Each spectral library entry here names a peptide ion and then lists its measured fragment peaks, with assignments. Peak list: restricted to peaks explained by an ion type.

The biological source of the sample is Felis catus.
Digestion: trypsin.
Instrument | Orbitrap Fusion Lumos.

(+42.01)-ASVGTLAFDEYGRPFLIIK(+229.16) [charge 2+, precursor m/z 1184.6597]
{201.09, 364} b2
{230.17, 910} cleaved tag
{272.16, 255} a3
{282.14, 438} b3-H2O
{300.16, 447} b3
{357.18, 662} b4
{376.28, 747} y1
{440.21, 557} b5-H2O
{458.22, 232} b5
{471.29, 199} internal PFLI
{489.36, 604} y2
{553.30, 333} b6-H2O
{602.44, 314} y3
{732.94, 606} y10++
{733.44, 999} y10++ M+1
{959.65, 624} y6
Conf.: very high, 99%

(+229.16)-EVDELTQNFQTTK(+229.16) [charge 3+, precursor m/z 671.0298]
{101.07, 116} immonium Q
{120.08, 267} immonium F
{230.11, 144} internal TQ
{230.17, 301} cleaved tag
{359.21, 71} b1
{376.28, 414} y1
{458.28, 90} b2
{477.32, 474} y2
{573.31, 433} b3
{578.37, 612} y3
{674.36, 105} a4
{688.42, 106} y4-H2O
{689.40, 164} y4-NH3
{702.35, 999} b4
{706.43, 394} y4
{787.44, 105} a5
{815.43, 606} b5
{853.50, 180} y5
{898.47, 212} b6-H2O
{916.48, 245} b6
{967.54, 116} y6
{1026.53, 62} b7-H2O
{1044.54, 84} b7
{1158.58, 152} b8
Conf.: very high, 99%

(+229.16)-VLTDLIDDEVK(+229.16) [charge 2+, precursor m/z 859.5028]
{230.17, 999} cleaved tag
{301.24, 149} a1
{329.24, 217} b1
{376.27, 336} y1
{442.32, 203} b2
{475.34, 84} y2
{604.39, 154} y3
{658.40, 346} b4
{719.41, 118} y4
{771.48, 191} b5
{834.44, 127} y5
{850.49, 84} precursor-H2O++
{1060.61, 97} y7
{1276.69, 77} y9
Conf.: very high, 99%

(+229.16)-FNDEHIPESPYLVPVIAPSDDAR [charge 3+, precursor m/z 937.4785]
{110.07, 115} immonium H
{136.08, 20} immonium Y
{169.13, 68} internal VP-CO
{175.12, 39} y1
{185.09, 20} internal SP
{197.13, 86} internal VP
{227.10, 63} internal PE
{230.17, 25} cleaved tag
{233.13, 47} internal PY-CO
{246.16, 232} y2
{261.12, 94} internal PY
{296.12, 64} internal PES-H2O
{310.21, 47} internal LVP
{314.13, 166} internal PES
{348.15, 34} internal SPY
{361.18, 91} y3
{374.21, 97} internal PYL
{381.25, 31} internal PVIA
{411.19, 29} internal PESP
{415.14, 21} internal PSDD
{422.71, 45} y8++
{436.71, 296} b5++
{461.24, 24} internal SPYL
{473.27, 27} internal PYLV
{486.18, 22} internal PSDDA
{493.25, 88} b6++
{574.25, 67} internal PESPY
{606.30, 248} b3
{640.81, 56} b9-H2O++
{643.27, 41} y6-NH3
{649.81, 75} b9++
{660.29, 131} y6
{687.33, 54} internal PESPYL
{689.33, 22} b10-H2O++
{698.34, 33} b10++
{707.35, 40} a4
{731.33, 118} y7
{735.35, 340} b4
{779.87, 152} b11++
{836.41, 49} b12++
{844.41, 257} y8
{872.41, 654} b5
{943.48, 56} y9
{957.49, 123} a6
{985.49, 577} b6
{1022.52, 45} y10-H2O
{1023.51, 28} y10-NH3
{1040.53, 999} y10
{1139.60, 124} y11
{1211.58, 25} b8
{1252.68, 42} y12
{1512.80, 43} y14
Conf.: very high, 99%